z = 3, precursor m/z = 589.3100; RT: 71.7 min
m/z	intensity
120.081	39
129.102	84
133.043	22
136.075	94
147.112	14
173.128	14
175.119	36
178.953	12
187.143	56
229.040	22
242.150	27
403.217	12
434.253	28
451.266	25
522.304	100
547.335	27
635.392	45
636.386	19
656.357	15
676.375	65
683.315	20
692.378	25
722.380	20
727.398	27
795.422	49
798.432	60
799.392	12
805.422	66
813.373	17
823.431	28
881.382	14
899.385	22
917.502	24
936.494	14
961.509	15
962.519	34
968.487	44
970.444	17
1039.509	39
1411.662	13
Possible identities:
1) KLLDADAAYEELMKR (0.99)
Modifications: none
Monoisotopic mass: 1764.9080 Da
Bond coverage: 9 of 14
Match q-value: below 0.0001
Measured neutral mass: 1764.908 Da
Fragment ions: 136.08: Y immonium, 175.12: y1+, 403.22: y6++, 434.25: y3+, 547.34: y4+, 656.36: b6+, 676.38: y5+, 727.40: b7+, 798.43: b8+, 805.42: y6+, 961.51: b9+, 968.49: y7+, 1039.51: y8+, 1411.66: y12+

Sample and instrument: The sample originates from Homo sapiens. Sample details: material: frontal cortex; clinical group: Alzheimer's disease. Digestion: trypsin. The measurements used Orbitrap Eclipse as the mass spectrometer and HCD for fragmentation.